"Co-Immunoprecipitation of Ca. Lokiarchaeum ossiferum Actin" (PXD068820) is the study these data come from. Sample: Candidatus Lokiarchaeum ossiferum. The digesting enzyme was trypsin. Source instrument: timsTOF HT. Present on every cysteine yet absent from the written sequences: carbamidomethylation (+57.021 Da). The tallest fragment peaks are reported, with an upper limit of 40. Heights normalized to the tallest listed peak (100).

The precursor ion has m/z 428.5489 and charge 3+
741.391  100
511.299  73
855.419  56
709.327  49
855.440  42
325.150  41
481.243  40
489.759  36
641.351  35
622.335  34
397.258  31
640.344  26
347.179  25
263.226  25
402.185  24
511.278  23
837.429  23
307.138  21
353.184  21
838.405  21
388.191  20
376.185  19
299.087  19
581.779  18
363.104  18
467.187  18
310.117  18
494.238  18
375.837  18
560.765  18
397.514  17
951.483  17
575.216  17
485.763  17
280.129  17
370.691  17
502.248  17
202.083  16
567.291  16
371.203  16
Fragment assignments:
397.258 → y3 +IHK
511.299 → y4 +N
640.344 → y5 +E
741.391 → y6 +T
371.203 → y6^2
855.440 → y7 +N
202.083 → b2 +NS
622.335 → y5-H2O
837.429 → y7-H2O
838.405 → y7-NH3
951.483 → y8-NH3
560.765 → b10-NH3^2
494.238 → internal-ENIH
Peptide: NSNLNTENIHK, probability 0.99
Modified residues: none
Elemental formula: C52H86N18O20
Cleavages seen: 6 of 10
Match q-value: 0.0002
From protein: Ribophorin 1 superfamily protein (NEF87_004444, A0ABY6HXA6)
Position in protein: 395-405
Species: Candidatus Lokiarchaeum